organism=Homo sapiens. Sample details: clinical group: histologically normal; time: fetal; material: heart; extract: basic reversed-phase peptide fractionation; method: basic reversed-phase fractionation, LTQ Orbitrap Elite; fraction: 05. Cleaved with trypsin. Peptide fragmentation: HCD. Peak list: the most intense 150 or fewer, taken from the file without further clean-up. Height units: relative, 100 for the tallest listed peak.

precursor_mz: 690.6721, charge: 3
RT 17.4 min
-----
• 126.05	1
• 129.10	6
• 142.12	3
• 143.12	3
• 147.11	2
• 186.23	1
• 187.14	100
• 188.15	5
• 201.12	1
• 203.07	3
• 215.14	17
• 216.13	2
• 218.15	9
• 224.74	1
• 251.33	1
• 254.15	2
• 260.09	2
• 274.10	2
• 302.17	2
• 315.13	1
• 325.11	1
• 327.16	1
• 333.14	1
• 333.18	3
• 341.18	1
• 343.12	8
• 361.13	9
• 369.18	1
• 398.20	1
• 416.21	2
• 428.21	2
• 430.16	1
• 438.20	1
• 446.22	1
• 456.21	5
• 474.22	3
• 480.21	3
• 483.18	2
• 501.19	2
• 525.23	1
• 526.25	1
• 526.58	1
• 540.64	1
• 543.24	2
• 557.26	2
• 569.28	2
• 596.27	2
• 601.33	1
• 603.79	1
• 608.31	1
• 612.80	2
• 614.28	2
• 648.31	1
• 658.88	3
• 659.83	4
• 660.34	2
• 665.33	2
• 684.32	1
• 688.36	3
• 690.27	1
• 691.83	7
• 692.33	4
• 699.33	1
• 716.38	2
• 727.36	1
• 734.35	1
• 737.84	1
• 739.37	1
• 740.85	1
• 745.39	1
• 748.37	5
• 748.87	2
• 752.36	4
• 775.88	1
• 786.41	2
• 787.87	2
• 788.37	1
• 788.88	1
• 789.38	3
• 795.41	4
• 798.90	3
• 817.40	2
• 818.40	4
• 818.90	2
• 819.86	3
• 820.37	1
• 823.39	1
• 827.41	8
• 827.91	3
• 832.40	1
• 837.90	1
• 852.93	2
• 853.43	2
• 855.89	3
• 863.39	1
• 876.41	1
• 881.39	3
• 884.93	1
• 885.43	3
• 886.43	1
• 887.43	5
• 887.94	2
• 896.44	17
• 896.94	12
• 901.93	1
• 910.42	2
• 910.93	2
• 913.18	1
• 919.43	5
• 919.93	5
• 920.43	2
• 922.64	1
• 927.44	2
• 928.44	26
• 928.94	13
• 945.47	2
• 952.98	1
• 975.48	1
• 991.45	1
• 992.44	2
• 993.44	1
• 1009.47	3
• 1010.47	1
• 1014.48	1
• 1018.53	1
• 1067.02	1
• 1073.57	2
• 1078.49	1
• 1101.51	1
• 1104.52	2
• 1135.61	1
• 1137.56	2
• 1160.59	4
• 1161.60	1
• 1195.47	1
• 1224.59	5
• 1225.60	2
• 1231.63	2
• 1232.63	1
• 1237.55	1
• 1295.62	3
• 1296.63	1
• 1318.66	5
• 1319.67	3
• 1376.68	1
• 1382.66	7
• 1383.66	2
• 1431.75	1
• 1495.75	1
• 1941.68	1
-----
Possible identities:
  TISDGTISASKQESGKM[Oxidation]DAK [99%]
Mods: oxidation on M17; Theoretical neutral mass: 2068.9947 Da; Cleavages seen: 18 of 19; Protein match: Formin-binding protein 1-like (FNBP1L, Q5T0N5); Location: 293-312; Organism: Homo sapiens; Precursor neutral mass: 2068.994 Da
Peaks accounted for: 187.14 [a_2], 928.44 [y_18++], 896.44 [y_18-CH4SO++], 215.14 [b_2], 928.94 [y_18++ isotope], 896.94 [y_18-CH4SO++ isotope], 218.15 [y_2], 361.13 [internal SDGT], 827.41 [y_16++], 1382.66 [y_13], 129.10 [y_1-H2O], 1318.66 [b_13], 456.21 [b_5-H2O], 1224.59 [y_11], 919.43 [y_18-H2O++], 188.15 [a_2 isotope], 748.37 [y_14++], 919.93 [y_18-H2O++ isotope], 752.36 [y_7], 795.41 [y_16-CH4SO++], 1160.59 [y_11-CH4SO], 659.83 [b_13++], 818.40 [y_16-H2O++], 480.21 [y_4], 881.39 [y_8], 1295.62 [y_12], 827.91 [y_16++ isotope], 333.18 [y_3], 203.07 [internal SD], 474.22 [b_5], 798.90 [y_15++], 1319.67 [b_13 isotope], 1009.47 [y_9], 885.43 [y_17++ isotope], 688.36 [y_7-CH4SO], 853.43 [y_17-CH4SO++ isotope], 1231.63 [y_12-CH4SO], 260.09 [internal SDG], 852.93 [y_17-CH4SO++], 1137.56 [y_10], 416.21 [y_4-CH4SO], 748.87 [y_14++ isotope], 147.11 [y_1], 216.13 [internal SK], 274.10 [internal DGT], 818.90 [y_16-H2O++ isotope], 716.38 [y_14-CH4SO++], 302.17 [b_3], 992.44 [y_9-NH3], 1225.60 [y_11 isotope], 665.33 [y_6], 612.80 [y_11++], 1383.66 [y_13 isotope], 817.40 [y_8-CH4SO], 569.28 [y_10++], 660.34 [b_13++ isotope], 557.26 [b_6-H2O], 945.47 [y_9-CH4SO], 920.43 [y_18-H2O++ 2nd isotope], 884.93 [y_17++], 1495.75 [y_14], 863.39 [y_8-H2O], 1010.47 [y_9 isotope], 608.31 [y_5], 601.33 [y_6-CH4SO], 734.35 [y_7-H2O], 876.41 [y_17-NH3++], 991.45 [y_9-H2O], 993.44 [y_9-NH3 isotope], 603.79 [y_11-H2O++], 1161.60 [y_11-CH4SO isotope], 1296.63 [y_12 isotope], 446.22 [a_5], 1232.63 [y_12-CH4SO isotope], 201.12 [y_2-NH3], 648.31 [y_12++], 739.37 [y_14-H2O++]